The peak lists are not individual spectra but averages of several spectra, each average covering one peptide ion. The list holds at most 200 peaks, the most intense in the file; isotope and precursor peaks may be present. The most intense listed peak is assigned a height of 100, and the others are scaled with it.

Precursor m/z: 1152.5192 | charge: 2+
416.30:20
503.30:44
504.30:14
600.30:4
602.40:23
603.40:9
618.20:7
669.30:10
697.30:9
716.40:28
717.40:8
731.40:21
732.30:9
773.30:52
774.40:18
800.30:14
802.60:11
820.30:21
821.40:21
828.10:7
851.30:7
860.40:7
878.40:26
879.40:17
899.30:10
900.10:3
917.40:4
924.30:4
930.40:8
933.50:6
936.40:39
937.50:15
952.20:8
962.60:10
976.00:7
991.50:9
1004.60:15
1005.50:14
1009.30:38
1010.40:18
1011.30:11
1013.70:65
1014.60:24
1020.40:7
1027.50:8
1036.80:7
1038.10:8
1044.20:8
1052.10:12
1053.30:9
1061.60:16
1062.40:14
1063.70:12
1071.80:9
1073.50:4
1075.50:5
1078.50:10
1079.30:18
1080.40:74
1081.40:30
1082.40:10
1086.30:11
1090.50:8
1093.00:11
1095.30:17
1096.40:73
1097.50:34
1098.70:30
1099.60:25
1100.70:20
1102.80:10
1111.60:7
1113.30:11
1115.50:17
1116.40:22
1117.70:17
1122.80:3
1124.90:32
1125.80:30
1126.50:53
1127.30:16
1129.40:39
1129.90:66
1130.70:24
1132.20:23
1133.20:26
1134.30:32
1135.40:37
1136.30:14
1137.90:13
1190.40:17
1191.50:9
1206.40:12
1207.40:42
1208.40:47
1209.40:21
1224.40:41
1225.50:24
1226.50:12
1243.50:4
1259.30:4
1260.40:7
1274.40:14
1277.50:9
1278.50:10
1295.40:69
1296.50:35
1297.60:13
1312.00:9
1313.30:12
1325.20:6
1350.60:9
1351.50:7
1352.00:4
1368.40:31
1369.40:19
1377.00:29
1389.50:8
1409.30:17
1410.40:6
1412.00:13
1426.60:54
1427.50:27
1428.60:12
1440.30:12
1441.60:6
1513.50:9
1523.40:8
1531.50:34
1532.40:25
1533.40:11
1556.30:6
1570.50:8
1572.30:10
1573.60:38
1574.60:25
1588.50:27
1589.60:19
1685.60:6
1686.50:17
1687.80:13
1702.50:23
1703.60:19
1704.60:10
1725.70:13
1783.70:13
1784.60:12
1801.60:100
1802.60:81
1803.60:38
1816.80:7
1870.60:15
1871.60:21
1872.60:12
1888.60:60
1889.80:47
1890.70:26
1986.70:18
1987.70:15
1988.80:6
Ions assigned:
b15	1801.60
b15 13C	1802.60
b9	1080.40
y10	1096.40
y12	1295.40
y18^2	1013.70
b16	1888.60
y13	1426.60
y8	773.30
b10	1208.40
y5	503.30
y11	1224.40
y9	936.40
b8	1009.30
y14	1573.60
y12 13C	1296.50
b12	1531.50
y10 13C	1097.50
b11	1368.40
b9 13C	1081.40
y7	716.40
b13	1588.50
y13 13C	1427.50
b7	878.40
b12 13C	1532.40
y14 13C	1574.60
y11 13C	1225.50
y6	602.40
b14	1702.50
b6	731.40
b16-NH3	1871.60
b10 13C	1209.40
y4	416.30
b13 13C	1589.60
b14 13C	1703.60
b11 13C	1369.40
b17-NH3	1986.70
b8 13C	1010.40
y8 13C	774.40
b10-H2O	1190.40
b7 13C	879.40
y15	1686.50
b17-NH3 13C	1987.70
y9 13C	937.50
y5 13C	504.30
b15-H2O	1783.70
b16-NH3 13C	1872.60
y11-H2O	1206.40
b15-H2O 13C	1784.60
y6 13C	603.40
b12-H2O	1513.50
b10-H2O 13C	1191.50
b6 13C	732.30
y7 13C	717.40
b13-H2O	1570.50
b7-H2O	860.40
b5	618.20
b14-NH3	1685.60
b5-H2O	600.30
Candidate sequences:
* DYPLELFMAQC(cam)YGNVSDPGK (0.99)
Molecular formula: C102H150N24O33S2
Calculated monoisotopic mass: 2303.0239 Da
Share of listed intensity explained: 53%
Backbone bonds with an ion: 13 of 19
Protein: 2-oxoisovalerate dehydrogenase subunit alpha, mitochondrial (Bckdha, P11960)
Order not fixed by the main ion series: D1-Y2, P3-E5, D17-K20

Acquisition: This sample is of Rattus norvegicus origin. Fragmentation: CID. Fragments were measured at unit resolution, so match them within 0.5 m/z.